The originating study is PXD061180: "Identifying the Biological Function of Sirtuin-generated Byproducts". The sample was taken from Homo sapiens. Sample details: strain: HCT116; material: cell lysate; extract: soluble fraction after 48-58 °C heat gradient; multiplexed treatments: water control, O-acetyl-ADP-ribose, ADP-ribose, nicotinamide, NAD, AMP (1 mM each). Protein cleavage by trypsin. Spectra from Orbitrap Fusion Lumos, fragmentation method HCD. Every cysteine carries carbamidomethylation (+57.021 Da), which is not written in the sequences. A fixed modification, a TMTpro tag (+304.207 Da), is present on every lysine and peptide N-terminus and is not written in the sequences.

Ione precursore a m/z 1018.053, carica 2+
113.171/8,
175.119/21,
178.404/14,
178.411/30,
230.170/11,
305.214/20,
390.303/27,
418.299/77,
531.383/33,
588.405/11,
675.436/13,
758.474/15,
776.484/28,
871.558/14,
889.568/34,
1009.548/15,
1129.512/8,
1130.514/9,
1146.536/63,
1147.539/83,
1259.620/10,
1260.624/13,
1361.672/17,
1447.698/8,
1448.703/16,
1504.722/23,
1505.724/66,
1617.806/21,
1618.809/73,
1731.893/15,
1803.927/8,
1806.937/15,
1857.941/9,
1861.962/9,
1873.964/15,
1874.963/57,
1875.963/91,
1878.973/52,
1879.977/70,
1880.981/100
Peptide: LLGSTIPLCSAQWER (confidence 99%)
Modified residues: only the fixed ones; Molecular formula: C84[13C]7H148N22[15N]2O26S; Theoretical neutral mass: 2034.0893 Da; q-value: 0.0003; Source protein: Carnitine O-palmitoyltransferase 1, liver isoform (CPT1A, P50416); Residues: 296-310; Organism: Homo sapiens; Precursor neutral mass: 2034.091 Da; Order taken from the database: P7-E14
Ion assignments: 175.119 y1, 1146.536 y9, 1259.620 y10, 1447.698 y12, 1504.722 y13, 1617.806 y14, 418.299 b1, 531.383 b2, 588.405 b3, 675.436 b4, 776.484 b5, 889.568 b6, 1129.512 y9-NH3, 758.474 b5-H2O, 871.558 b6-H2O, 390.303 a1, 1009.548 p-NH3++, 305.214 whole tag, 1130.514 y9-NH3 isotope, 1147.539 y9 isotope, 1260.624 y10 isotope